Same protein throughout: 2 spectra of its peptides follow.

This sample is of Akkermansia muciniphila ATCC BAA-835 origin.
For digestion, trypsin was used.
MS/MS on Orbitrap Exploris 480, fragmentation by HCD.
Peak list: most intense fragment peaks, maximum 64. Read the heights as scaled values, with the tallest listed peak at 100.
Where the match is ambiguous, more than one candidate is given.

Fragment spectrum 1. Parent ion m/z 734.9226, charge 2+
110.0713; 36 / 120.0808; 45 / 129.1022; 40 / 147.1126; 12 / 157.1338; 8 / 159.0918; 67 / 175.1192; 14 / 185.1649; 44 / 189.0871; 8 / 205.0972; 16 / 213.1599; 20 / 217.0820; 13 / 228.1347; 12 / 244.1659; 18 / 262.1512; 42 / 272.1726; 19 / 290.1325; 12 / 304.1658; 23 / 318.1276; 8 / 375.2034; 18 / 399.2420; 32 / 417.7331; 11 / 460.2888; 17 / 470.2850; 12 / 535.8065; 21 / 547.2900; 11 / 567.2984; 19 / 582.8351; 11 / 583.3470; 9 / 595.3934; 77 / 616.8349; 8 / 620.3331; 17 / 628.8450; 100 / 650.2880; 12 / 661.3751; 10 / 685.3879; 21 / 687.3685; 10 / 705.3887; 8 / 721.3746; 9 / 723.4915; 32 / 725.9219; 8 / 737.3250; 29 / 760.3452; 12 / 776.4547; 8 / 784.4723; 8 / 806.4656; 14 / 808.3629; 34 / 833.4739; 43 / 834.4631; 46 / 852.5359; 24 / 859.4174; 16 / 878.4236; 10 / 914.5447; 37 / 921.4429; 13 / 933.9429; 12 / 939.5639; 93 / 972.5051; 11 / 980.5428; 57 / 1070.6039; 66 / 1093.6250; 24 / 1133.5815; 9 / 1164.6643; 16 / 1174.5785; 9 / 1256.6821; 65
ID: VIWMSEKPLLPR (confident)
Fragment ions: {"y1": 175.1192, "y2": 272.1726, "y5": 595.3934, "y6": 723.4915, "y7": 852.5359, "y8": 939.5639, "y8²⁺": 470.2850, "y9": 1070.6039, "y9²⁺": 535.8065, "y10": 1256.6821, "y10²⁺": 628.8450, "y11²⁺": 685.3879, "b2": 213.1599, "b3": 399.2420, "y10-NH3²⁺": 620.3331, "a2": 185.1649, "prec-H2O²⁺": 725.9219, "int. SE-CO": 189.0871, "int. SE": 217.0820, "int. WM-CO": 290.1325, "int. WM": 318.1276, "immonium W": 159.0918}
Apparently also in the isolation window: EAHRLNIPVCVLVDTNADPK (3+), giving y1 147.1126, y2 244.1659, b6 721.3746, y7 760.3452, b7 834.4631, y8 859.4174, y9 972.5051, y11 1174.5785

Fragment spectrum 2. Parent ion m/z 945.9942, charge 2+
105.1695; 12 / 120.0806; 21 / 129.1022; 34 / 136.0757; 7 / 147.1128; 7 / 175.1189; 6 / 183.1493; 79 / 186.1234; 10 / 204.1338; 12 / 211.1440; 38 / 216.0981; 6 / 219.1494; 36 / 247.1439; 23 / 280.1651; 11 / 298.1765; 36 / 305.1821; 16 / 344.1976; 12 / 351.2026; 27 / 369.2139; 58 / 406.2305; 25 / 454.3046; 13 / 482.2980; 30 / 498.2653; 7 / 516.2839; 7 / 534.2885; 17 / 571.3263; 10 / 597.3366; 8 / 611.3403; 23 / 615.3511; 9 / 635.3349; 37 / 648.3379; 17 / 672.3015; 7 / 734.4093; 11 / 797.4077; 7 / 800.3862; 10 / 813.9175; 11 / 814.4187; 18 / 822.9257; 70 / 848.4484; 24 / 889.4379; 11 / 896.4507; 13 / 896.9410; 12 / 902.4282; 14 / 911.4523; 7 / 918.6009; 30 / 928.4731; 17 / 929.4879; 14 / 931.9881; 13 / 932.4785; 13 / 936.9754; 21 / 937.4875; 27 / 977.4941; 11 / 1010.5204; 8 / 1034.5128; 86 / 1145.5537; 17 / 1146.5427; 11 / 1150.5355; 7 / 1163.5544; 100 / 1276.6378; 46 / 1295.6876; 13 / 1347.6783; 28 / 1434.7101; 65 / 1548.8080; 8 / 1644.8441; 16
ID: FVPISAIEGENVTQTTGK (confident)
Fragment ions: {"y1": 147.1128, "y2": 204.1338, "y3": 305.1821, "y4": 406.2305, "y5": 534.2885, "y6": 635.3349, "y7": 734.4093, "y8": 848.4484, "y9": 977.4941, "y10": 1034.5128, "y11": 1163.5544, "y12": 1276.6378, "y13": 1347.6783, "y14": 1434.7101, "y16": 1644.8441, "y16²⁺": 822.9257, "b2": 247.1439, "b3": 344.1976, "b6": 615.3511, "y1-H2O": 129.1022, "y2-H2O": 186.1234, "y11-H2O": 1145.5537, "y16-H2O²⁺": 813.9175, "y16-NH3²⁺": 814.4187, "b6-H2O": 597.3366, "a2": 219.1494, "prec-NH3²⁺": 937.4875, "int. PI-CO": 183.1493, "int. PI": 211.1440, "int. PIS-H2O": 280.1651, "int. PIS": 298.1765, "int. PISA": 369.2139, "int. PISAI": 482.2980, "int. PISAIE": 611.3403, "immonium F": 120.0806}

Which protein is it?
Sulfate adenylyltransferase subunit 1 (cysN, B2URN7).

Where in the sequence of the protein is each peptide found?
FVPISAIEGENVTQTTGK (190-207), VIWMSEKPLLPR (329-340).

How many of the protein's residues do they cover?
The peptides include 30 of the 575 residues of the protein (5%).